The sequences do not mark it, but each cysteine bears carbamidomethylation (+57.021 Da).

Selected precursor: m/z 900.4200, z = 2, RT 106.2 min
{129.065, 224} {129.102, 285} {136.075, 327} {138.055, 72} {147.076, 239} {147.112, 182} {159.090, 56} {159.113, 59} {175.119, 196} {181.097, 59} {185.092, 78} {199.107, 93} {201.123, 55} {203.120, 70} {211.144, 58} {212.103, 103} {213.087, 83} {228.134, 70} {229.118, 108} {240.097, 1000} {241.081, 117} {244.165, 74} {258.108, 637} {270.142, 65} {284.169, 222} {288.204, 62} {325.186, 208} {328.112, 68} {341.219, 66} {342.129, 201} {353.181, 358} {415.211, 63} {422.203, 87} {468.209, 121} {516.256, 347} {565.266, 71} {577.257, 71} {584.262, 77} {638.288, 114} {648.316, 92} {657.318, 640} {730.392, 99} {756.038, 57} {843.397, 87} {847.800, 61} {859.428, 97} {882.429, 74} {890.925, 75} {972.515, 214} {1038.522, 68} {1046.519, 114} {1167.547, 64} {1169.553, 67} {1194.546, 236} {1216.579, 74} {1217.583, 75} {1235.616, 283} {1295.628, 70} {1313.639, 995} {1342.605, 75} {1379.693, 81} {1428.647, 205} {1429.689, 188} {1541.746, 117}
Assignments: 147.112 [y1], 284.169 [y2], 415.211 [y3], 516.256 [y4], 730.392 [y6], 859.428 [y7], 972.515 [y8], 1216.579 [y10], 1313.639 [y11], 657.318 [y11++], 1428.647 [y12], 1541.746 [y13], 258.108 [b2], 129.102 [y1-H2O], 1295.628 [y11-H2O], 648.316 [y11-H2O++], 240.097 [b2-H2O], 241.081 [b2-NH3], 353.181 [b3-H2O], 468.209 [b4-H2O], 565.266 [b5-H2O], 890.925 [p-H2O++], 185.092 [DP-CO internal], 201.123 [LD-CO internal], 213.087 [DP internal], 229.118 [LD internal], 328.112 [DPD internal], 342.129 [PDE internal], 1217.583 [y10 13C]
Putative peptide: EQLDPDELETITMHK with an M+1 precursor
ID confidence: probable, 90%
Matched intensity: 63%
Bond coverage: 11 of 14
Organism: Homo sapiens
Measured neutral mass: 1798.825 Da (M+1 peak)
Order not fixed by the main ion series: E1-Q2, D6-E7, T10-I11

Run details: Biological source: Homo sapiens. Conditions of this sample: material: cultured cells; medium: RPMI 1640 with 10% fetal calf serum. The peptides come from proteins digested with trypsin. The technique used to fragment the peptides was HCD.